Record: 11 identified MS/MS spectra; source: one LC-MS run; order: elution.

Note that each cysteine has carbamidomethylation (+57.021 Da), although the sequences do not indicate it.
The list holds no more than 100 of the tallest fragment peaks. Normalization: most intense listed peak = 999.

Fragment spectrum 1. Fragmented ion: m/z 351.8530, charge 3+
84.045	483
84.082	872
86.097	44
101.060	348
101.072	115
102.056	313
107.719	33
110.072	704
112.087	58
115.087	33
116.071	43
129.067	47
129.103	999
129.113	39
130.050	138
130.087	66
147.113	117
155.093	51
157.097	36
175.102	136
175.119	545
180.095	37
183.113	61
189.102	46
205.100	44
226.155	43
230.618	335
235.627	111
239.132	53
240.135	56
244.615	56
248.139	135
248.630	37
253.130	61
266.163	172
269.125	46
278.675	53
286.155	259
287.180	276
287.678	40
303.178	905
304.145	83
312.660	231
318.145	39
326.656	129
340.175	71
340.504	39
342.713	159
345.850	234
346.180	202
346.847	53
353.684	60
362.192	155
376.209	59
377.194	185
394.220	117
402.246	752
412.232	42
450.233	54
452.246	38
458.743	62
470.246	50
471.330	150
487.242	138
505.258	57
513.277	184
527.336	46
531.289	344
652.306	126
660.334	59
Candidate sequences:
1. HKQEEVQR [99%]
Identified fragments: 84.045 is Imm-E-H2O, 84.082 is Imm-K-NH3, 101.072 is Imm-Q, 102.056 is Imm-E, 110.072 is Imm-H, 112.087 is Imm-R-NH3, 129.113 is Imm-R, 175.119 is y1, 189.102 is b3-NH3++, 253.130 is b4-H2O++, 266.163 is b2, 286.155 is y2-NH3, 303.178 is y2, 318.145 is b5-NH3++, 326.656 is b5++, 345.850 is prec-H2O+++, 346.180 is prec-NH3+++, 376.209 is b3-H2O, 377.194 is b3-NH3, 394.220 is b3, 402.246 is y3, 450.233 is y7-NH3++, 458.743 is y7++, 505.258 is b4-H2O, 513.277 is y4-H2O, 531.289 is y4, 652.306 is b5, 660.334 is y5

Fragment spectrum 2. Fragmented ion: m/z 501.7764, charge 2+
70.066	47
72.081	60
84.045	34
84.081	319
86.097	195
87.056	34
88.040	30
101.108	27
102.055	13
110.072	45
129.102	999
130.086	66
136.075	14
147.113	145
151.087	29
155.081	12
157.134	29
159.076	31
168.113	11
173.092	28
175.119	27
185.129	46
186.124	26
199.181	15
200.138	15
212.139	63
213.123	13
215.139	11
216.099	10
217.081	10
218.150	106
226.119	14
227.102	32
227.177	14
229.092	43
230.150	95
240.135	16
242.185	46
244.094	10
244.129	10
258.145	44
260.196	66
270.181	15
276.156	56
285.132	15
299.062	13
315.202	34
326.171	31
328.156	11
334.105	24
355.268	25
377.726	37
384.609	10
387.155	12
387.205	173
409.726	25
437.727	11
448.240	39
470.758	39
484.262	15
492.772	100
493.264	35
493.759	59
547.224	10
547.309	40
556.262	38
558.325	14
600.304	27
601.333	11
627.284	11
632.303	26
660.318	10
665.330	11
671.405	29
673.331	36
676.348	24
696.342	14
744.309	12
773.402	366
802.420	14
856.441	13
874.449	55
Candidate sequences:
1. KTPEVTEAK [99%]
Identified fragments: 70.066 is Imm-P, 72.081 is Imm-V, 84.045 is Imm-E-H2O, 84.081 is Imm-K-NH3, 101.108 is a1, 102.055 is Imm-E, 129.102 is y1-H2O, 130.086 is y1-NH3, 147.113 is y1, 200.138 is y2-H2O, 212.139 is b2-H2O, 213.123 is b2-NH3, 218.150 is y2, 230.150 is b2, 326.171 is internal PEV, 387.205 is y7++, 437.727 is y8++, 448.240 is y4, 492.772 is prec-H2O++, 493.264 is prec-NH3++, 547.309 is y5, 556.262 is internal PEVTE, 676.348 is y6, 773.402 is y7, 856.441 is b8, 874.449 is y8

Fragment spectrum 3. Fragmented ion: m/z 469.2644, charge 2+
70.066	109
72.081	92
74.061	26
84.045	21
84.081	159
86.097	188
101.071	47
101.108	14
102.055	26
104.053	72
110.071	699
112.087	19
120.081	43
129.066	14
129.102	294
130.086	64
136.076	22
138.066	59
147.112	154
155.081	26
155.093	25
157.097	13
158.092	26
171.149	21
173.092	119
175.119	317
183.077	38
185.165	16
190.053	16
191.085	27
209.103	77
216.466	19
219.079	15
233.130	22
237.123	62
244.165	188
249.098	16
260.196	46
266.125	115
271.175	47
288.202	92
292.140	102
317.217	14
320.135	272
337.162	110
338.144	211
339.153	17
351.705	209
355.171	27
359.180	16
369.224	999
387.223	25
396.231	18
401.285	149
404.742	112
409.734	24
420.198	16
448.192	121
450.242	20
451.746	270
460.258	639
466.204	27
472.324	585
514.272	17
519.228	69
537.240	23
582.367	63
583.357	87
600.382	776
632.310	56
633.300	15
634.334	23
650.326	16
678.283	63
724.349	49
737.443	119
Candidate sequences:
1. EAHQALLR [99%]
Identified fragments: 84.045 is Imm-E-H2O, 86.097 is Imm-L/I, 101.071 is Imm-Q, 102.055 is a1, 110.071 is Imm-H, 112.087 is Imm-R-NH3, 158.092 is y1-NH3, 173.092 is a2, 175.119 is y1, 183.077 is b2-H2O, 209.103 is internal AH, 266.125 is internal HQ, 271.175 is y2-NH3, 288.202 is y2, 320.135 is b3-H2O, 337.162 is internal AHQ, 338.144 is b3, 369.224 is y6++, 396.231 is y7-NH3++, 401.285 is y3, 404.742 is y7++, 448.192 is b4-H2O, 450.242 is internal HQAL, 460.258 is prec-H2O++, 466.204 is b4, 472.324 is y4, 519.228 is b5-H2O, 537.240 is b5, 583.357 is y5-NH3, 600.382 is y5, 632.310 is b6-H2O, 633.300 is b6-NH3, 650.326 is b6, 737.443 is y6

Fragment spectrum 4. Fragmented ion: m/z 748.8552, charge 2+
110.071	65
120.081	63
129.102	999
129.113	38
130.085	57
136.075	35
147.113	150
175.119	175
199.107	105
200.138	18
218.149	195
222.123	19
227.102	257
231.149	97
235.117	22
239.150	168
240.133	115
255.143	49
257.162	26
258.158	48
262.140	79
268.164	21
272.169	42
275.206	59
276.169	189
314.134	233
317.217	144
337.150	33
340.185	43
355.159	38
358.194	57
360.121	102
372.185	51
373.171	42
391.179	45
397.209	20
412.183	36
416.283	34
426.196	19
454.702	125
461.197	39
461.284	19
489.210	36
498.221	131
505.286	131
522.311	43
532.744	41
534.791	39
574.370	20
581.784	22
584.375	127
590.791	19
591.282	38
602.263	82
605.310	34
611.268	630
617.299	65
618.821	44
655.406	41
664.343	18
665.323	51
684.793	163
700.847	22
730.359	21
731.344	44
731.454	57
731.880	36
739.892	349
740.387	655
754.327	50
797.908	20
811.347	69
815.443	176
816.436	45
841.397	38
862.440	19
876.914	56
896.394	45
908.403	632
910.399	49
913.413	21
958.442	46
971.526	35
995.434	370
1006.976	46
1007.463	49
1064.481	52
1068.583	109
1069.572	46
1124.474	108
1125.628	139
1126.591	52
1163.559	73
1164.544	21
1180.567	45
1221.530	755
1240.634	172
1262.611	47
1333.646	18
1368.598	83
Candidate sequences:
1. KFPESPGGCAYQR [90%]
Identified fragments: 120.081 is Imm-F, 129.113 is Imm-R, 136.075 is Imm-Y, 175.119 is y1, 258.158 is b2-H2O, 276.169 is b2, 314.134 is internal PES, 372.185 is b7++, 454.702 is y8++, 489.210 is y9-H2O++, 498.221 is y9++, 602.263 is y11-H2O++, 611.268 is y11++, 684.793 is y12++, 754.327 is y6, 811.347 is y7, 908.403 is y8, 995.434 is y9, 1124.474 is y10, 1221.530 is y11, 1368.598 is y12
Another precursor seems to contribute: QKDGPGVCAPAVVAK [z=2] - 147.113 is y1, 218.149 is y2, 257.162 is b2, 317.217 is y3, 416.283 is y4, 584.375 is y6, 815.443 is y8, 913.413 is b9, 971.526 is y10, 1068.583 is y11, 1180.567 is b12, 1240.634 is y13

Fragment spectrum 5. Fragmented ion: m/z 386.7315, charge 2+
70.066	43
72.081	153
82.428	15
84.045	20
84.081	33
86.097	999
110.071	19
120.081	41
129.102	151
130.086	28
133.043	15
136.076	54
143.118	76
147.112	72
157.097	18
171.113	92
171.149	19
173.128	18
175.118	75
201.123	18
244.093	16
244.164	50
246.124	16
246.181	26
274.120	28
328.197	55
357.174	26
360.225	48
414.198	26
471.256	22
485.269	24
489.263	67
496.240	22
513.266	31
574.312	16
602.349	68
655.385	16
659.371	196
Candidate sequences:
1. LGLENVK [99%]
Identified fragments: 72.081 is Imm-V, 84.045 is Imm-E-H2O, 84.081 is Imm-K-NH3, 86.097 is Imm-L/I, 129.102 is y1-H2O, 130.086 is y1-NH3, 143.118 is a2, 147.112 is y1, 171.113 is b2, 244.093 is internal EN, 246.181 is y2, 357.174 is internal LEN, 360.225 is y3, 414.198 is internal GLEN, 471.256 is y4-H2O, 489.263 is y4, 602.349 is y5, 659.371 is y6

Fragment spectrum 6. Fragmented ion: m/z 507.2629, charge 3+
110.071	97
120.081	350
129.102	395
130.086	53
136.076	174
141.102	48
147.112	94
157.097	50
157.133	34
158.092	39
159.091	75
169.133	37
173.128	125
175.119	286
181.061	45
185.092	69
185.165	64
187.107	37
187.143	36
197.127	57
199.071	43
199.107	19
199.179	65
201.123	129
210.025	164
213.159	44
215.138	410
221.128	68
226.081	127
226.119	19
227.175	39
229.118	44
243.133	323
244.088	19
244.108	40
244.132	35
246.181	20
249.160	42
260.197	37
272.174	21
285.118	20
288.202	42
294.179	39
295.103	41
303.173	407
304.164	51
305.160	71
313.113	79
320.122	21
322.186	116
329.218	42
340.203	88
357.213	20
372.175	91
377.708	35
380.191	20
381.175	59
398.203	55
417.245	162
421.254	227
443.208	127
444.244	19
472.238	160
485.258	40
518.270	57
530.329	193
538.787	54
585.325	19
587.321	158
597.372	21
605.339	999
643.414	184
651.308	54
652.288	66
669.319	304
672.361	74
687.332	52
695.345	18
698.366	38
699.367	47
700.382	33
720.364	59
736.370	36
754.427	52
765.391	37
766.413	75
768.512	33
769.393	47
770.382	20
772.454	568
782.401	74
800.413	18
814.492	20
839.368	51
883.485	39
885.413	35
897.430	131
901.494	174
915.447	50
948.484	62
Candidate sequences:
1. ENSLKDIDPSVFR [99%]
Identified fragments: 120.081 is Imm-F, 158.092 is y1-NH3, 175.119 is y1, 226.081 is b2-H2O, 303.173 is y5++, 305.160 is y2-NH3, 313.113 is b3-H2O, 322.186 is y2, 329.218 is internal SLK, 357.213 is internal LKD, 421.254 is y3, 444.244 is internal SLKD, 472.238 is internal KDID, 538.787 is y9++, 605.339 is y5, 669.319 is b6-H2O, 687.332 is b6, 720.364 is y6, 782.401 is b7-H2O, 800.413 is b7, 897.430 is b8-H2O, 915.447 is b8, 948.484 is y8
Another precursor seems to contribute: LEELILER [z=2] - 243.133 is b2, 372.175 is b3, 417.245 is y3, 485.258 is b4, 530.329 is y4, 643.414 is y5, 772.454 is y6, 901.494 is y7

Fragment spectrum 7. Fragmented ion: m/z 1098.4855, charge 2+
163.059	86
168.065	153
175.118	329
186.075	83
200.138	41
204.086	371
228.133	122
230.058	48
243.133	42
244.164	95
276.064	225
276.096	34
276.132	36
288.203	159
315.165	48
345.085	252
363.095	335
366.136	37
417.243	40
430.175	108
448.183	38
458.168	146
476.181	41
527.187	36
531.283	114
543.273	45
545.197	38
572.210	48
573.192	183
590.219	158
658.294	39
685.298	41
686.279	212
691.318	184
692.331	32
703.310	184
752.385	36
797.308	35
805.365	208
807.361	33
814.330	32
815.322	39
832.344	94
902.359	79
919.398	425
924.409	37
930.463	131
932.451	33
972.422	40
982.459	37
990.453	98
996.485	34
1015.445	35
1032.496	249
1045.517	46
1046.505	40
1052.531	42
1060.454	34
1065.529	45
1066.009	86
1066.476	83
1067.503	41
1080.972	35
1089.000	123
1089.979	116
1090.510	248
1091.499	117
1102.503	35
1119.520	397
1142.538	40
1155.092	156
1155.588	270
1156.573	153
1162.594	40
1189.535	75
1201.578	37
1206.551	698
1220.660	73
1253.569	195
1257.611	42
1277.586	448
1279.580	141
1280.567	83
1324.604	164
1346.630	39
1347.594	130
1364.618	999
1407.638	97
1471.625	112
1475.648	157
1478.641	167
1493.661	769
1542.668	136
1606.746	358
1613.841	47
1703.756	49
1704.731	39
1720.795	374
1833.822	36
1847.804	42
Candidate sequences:
1. CDSLNLESASSLNNCNELR [99%]
Identified fragments: 175.118 is y1, 200.138 is internal LN-CO, 228.133 is internal LN, 243.133 is internal LE, 276.064 is b2, 288.203 is y2, 315.165 is internal SLN, 345.085 is b3-H2O, 363.095 is b3, 417.243 is y3, 448.183 is a4, 458.168 is b4-H2O, 476.181 is b4, 531.283 is y4, 572.210 is b5-H2O, 573.192 is b5-NH3, 590.219 is b5, 685.298 is b6-H2O, 686.279 is b6-NH3, 691.318 is y5, 703.310 is b6, 805.365 is y6, 814.330 is b7-H2O, 815.322 is b7-NH3, 832.344 is b7, 902.359 is b8-NH3, 972.422 is b9-H2O, 1015.445 is y8-NH3, 1032.496 is y8, 1089.979 is prec-NH3++, 1102.503 is y9-NH3, 1119.520 is y9, 1189.535 is y10-NH3, 1206.551 is y10, 1277.586 is b12, 1346.630 is y12-H2O, 1347.594 is y12-NH3, 1364.618 is y12, 1475.648 is y13-H2O, 1493.661 is y13, 1606.746 is y14, 1703.756 is y15-NH3, 1720.795 is y15

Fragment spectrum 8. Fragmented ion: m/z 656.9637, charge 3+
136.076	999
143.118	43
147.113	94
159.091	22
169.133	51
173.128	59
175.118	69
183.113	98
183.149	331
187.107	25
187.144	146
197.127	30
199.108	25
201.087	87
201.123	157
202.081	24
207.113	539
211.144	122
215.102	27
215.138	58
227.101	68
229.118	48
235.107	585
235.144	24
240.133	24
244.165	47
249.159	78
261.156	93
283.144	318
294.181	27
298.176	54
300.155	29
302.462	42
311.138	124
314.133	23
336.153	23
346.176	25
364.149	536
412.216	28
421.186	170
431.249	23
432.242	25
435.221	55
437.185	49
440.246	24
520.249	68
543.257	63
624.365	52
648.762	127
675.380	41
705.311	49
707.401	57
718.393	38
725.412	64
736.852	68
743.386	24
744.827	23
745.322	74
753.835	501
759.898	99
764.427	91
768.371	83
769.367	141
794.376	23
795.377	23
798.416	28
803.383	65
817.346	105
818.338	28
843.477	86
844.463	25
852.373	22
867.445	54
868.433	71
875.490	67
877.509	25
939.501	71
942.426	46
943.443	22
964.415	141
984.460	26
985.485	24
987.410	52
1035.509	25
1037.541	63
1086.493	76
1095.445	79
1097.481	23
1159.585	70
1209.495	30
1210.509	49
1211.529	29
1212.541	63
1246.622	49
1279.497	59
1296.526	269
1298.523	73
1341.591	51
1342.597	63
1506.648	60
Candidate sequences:
1. YAEVPISNMFCHVCNK [99%]
Identified fragments: 136.076 is Imm-Y, 147.113 is y1, 169.133 is internal VP-CO, 173.128 is internal IS-CO, 183.113 is internal IS-H2O, 183.149 is internal PI-CO, 197.127 is internal VP, 201.087 is internal AE, 201.123 is internal IS, 202.081 is internal SN, 207.113 is a2, 211.144 is internal PI, 229.118 is internal EV, 235.107 is b2, 261.156 is y2, 298.176 is internal PIS, 300.155 is internal AEV, 336.153 is a3, 364.149 is b3, 412.216 is internal PISN, 421.186 is y3, 520.249 is y4, 543.257 is internal PISNM, 648.762 is y10++, 705.311 is y11++, 744.827 is y12-H2O++, 745.322 is y12-NH3++, 753.835 is y12++, 794.376 is y13-H2O++, 803.383 is y13++, 817.346 is y6, 964.415 is y7, 1095.445 is y8, 1209.495 is y9, 1279.497 is y10-NH3, 1296.526 is y10, 1506.648 is y12

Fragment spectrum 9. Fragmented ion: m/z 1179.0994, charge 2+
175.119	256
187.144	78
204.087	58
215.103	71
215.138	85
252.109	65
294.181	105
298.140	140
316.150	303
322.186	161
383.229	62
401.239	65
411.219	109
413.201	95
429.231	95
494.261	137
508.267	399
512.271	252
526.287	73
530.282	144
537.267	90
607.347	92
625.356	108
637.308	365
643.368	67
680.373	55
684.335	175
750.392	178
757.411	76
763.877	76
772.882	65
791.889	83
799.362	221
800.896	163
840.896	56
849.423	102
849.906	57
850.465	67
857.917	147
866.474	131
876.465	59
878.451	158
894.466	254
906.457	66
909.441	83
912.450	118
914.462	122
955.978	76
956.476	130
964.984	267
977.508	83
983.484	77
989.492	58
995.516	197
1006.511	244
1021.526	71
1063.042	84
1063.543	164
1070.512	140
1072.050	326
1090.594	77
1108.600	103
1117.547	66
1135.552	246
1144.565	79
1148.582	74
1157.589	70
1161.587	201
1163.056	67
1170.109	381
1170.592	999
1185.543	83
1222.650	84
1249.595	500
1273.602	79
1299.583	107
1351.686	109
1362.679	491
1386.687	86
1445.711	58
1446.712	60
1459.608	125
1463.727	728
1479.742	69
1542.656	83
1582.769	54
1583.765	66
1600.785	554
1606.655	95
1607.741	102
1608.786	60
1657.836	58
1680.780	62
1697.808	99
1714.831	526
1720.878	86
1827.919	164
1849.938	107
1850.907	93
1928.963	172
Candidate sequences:
1. VDTITLNHTLNEQQIEWFR [99%]
Identified fragments: 175.119 is y1, 187.144 is internal TI-CO, 215.103 is b2, 215.138 is internal TI, 252.109 is internal NH, 298.140 is b3-H2O, 316.150 is b3, 322.186 is y2, 401.239 is a4, 411.219 is b4-H2O, 429.231 is b4, 508.267 is y3, 512.271 is b5-H2O, 530.282 is b5, 625.356 is b6-H2O, 637.308 is y4, 643.368 is b6, 750.392 is y5, 757.411 is b7, 791.889 is y12-H2O++, 800.896 is y12++, 857.917 is y13++, 866.474 is a8, 876.465 is b8-H2O, 878.451 is y6, 894.466 is b8, 914.462 is y14++, 955.978 is y15-H2O++, 956.476 is y15-NH3++, 964.984 is y15++, 977.508 is b9-H2O, 989.492 is y7-NH3, 995.516 is b9, 1006.511 is y7, 1021.526 is y16++, 1063.042 is y17-H2O++, 1063.543 is y17-NH3++, 1072.050 is y17++, 1090.594 is b10-H2O, 1108.600 is b10, 1117.547 is y8-H2O, 1135.552 is y8, 1170.592 is prec-NH3++, 1222.650 is b11, 1249.595 is y9, 1351.686 is b12, 1362.679 is y10, 1445.711 is y11-H2O, 1446.712 is y11-NH3, 1463.727 is y11, 1479.742 is b13, 1582.769 is y12-H2O, 1583.765 is y12-NH3, 1600.785 is y12, 1697.808 is y13-NH3, 1714.831 is y13, 1720.878 is b15, 1827.919 is y14, 1849.938 is b16, 1928.963 is y15

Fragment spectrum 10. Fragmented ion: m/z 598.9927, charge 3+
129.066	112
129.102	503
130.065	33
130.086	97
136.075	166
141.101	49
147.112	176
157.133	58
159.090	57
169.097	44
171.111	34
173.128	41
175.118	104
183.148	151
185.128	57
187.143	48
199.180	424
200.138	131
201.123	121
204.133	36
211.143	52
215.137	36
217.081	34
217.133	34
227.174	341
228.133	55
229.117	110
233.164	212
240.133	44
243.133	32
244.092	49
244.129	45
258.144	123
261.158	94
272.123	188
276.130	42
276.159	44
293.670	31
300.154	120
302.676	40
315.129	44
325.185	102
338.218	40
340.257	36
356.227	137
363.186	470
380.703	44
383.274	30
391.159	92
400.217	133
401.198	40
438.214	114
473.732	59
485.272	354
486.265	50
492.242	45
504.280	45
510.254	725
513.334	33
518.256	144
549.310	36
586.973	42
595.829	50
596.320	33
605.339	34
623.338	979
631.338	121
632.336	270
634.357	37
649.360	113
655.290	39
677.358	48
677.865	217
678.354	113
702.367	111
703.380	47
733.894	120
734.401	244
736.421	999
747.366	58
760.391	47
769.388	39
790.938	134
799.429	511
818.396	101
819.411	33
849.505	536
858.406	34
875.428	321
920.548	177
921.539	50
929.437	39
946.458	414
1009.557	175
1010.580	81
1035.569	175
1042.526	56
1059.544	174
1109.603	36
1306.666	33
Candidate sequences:
1. GAKVEFQDALILFSEK [99%]
Identified fragments: 129.066 is b2, 129.102 is y1-H2O, 130.086 is y1-NH3, 147.112 is y1, 157.133 is internal AL-CO, 185.128 is internal AL, 199.180 is internal LI-CO, 200.138 is internal AK, 201.123 is internal VE-CO, 217.081 is internal SE, 227.174 is internal LI, 229.117 is internal VE, 233.164 is internal LF-CO, 240.133 is b3-NH3, 244.092 is internal QD, 258.144 is y2-H2O, 261.158 is internal LF, 276.159 is y2, 300.154 is internal DAL, 315.129 is internal QDA, 338.218 is b4-H2O, 340.257 is internal LIL, 356.227 is b4, 363.186 is y3, 380.703 is b7++, 391.159 is internal FQD, 438.214 is b8++, 473.732 is b9++, 485.272 is b5, 492.242 is y4-H2O, 504.280 is internal KVEF, 510.254 is y4, 623.338 is y5, 632.336 is b6, 634.357 is b12-H2O++, 736.421 is y6, 760.391 is b7, 849.505 is y7, 858.406 is b8-NH3, 875.428 is b8, 920.548 is y8, 929.437 is b9-NH3, 946.458 is b9, 1035.569 is y9, 1042.526 is b10-NH3, 1059.544 is b10

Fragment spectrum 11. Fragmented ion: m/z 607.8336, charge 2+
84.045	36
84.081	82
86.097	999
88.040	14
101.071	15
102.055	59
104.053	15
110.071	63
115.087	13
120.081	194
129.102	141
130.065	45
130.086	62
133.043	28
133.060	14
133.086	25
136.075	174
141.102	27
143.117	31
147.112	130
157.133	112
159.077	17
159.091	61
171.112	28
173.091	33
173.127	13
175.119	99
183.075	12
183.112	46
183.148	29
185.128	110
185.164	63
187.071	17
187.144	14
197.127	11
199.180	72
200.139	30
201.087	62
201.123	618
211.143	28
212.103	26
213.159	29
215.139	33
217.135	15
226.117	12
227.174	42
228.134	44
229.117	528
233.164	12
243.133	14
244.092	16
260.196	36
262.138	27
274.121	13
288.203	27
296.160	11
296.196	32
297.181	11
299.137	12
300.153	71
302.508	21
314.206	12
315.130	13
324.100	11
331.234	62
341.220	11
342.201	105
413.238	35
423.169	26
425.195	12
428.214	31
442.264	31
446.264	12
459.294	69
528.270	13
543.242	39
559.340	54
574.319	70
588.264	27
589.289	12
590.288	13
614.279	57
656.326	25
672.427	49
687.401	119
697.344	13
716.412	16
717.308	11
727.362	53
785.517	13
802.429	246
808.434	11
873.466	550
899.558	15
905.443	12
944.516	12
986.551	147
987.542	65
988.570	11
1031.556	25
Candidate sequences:
1. DLIADLDQALK [99%]
Identified fragments: 84.045 is Imm-Q-NH3, 84.081 is Imm-K-NH3, 86.097 is Imm-L/I, 88.040 is a1, 101.071 is Imm-Q, 129.102 is y1-H2O, 130.086 is y1-NH3, 147.112 is y1, 157.133 is internal IA-CO, 159.077 is internal AD-CO, 185.128 is internal IA, 187.071 is internal AD, 199.180 is internal LI-CO, 201.123 is a2, 227.174 is internal LI, 229.117 is b2, 244.092 is internal DQ, 260.196 is y2, 300.153 is internal IAD, 314.206 is a3, 315.130 is internal DQA, 331.234 is y3, 342.201 is b3, 413.238 is b4, 428.214 is internal LDQA, 442.264 is y4-NH3, 459.294 is y4, 528.270 is b5, 574.319 is y5, 687.401 is y6, 802.429 is y7, 873.466 is y8, 986.551 is y9

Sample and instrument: Species: Nasonia vitripennis. The peptides come from proteins digested with trypsin. Instrument | Q Exactive HF.